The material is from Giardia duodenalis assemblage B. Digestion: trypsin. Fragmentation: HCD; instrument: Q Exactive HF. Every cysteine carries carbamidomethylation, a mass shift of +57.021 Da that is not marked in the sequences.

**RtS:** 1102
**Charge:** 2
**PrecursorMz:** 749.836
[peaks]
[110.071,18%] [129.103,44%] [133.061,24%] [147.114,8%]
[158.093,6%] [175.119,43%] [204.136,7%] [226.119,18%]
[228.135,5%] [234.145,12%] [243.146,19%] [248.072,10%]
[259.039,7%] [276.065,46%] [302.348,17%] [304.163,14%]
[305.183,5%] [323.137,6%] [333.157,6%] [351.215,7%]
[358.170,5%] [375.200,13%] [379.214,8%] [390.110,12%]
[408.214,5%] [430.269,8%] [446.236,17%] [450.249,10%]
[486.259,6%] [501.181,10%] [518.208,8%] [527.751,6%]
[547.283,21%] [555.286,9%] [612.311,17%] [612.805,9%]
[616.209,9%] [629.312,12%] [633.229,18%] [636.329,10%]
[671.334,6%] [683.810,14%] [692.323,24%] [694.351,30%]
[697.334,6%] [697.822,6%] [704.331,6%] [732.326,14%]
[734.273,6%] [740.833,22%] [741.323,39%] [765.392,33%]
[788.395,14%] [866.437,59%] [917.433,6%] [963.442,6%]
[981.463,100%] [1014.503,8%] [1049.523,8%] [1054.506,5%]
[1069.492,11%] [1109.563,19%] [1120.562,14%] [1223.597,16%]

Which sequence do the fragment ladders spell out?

The uncharged mass of the precursor at m/z 749.836 (2+) is 1497.657 Da.

y series, read from the C-terminus, starting from water plus a proton (19.018):
y1 175.119: +156.101 = R
y2 304.163: +129.044 = E
y3 375.200: +71.037 = A
y4 446.236: +71.036 = A
y5 547.283: +101.047 = T
y6 694.351: +147.068 = F
y7 765.392: +71.041 = A
y8 866.437: +101.045 = T
y9 981.463: +115.026 = D
y10 1109.563: +128.100 = K
y11 1223.597: +114.034 = N
Step from the final y ion to the whole peptide (MH+): 275.07 = maybe C(+57.02) + D; order not shown

We read the b series from the N-terminus, starting from a proton (1.007):
b2 276.065: +275.058 = maybe C(+57.02) + D; order not shown
b3 390.110: +114.045 = N
b4 518.208: +128.098 = K
b5 633.229: +115.021 = D
b6 734.273: +101.044 = T

So far the sequence reads (275.058 Da)NKDTAFTAAER, with masses in place of the unread parts.

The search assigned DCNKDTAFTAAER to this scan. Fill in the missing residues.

Gap 275.058 -> DC[Carbamidomethyl] (275.058)
The whole peptide comes to 1497.652 Da, against 1497.657 measured.

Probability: 99%
Fragment matches: 981.463: y9+, 866.437: y8+, 276.065: b2+, 175.119: y1+, 741.323: precursor-NH3++, 765.392: y7+, 694.351: y6+, 692.323: y12++, 740.833: precursor-H2O++, 547.283: y5+, 1109.563: y10+, 243.146: internal NK, 633.229: b5+, 446.236: y4+, 612.311: y11++, 1223.597: y11+, 683.810: y12-NH3++, 304.163: y2+, 375.200: y3+, 390.110: b3+, 501.181: b4-NH3+, 248.072: a2+, 555.286: y10++, 616.209: b5-NH3+, 518.208: b4+, 963.442: y9-H2O+, 734.273: b6+, 158.093: y1-NH3+, 358.170: y3-NH3+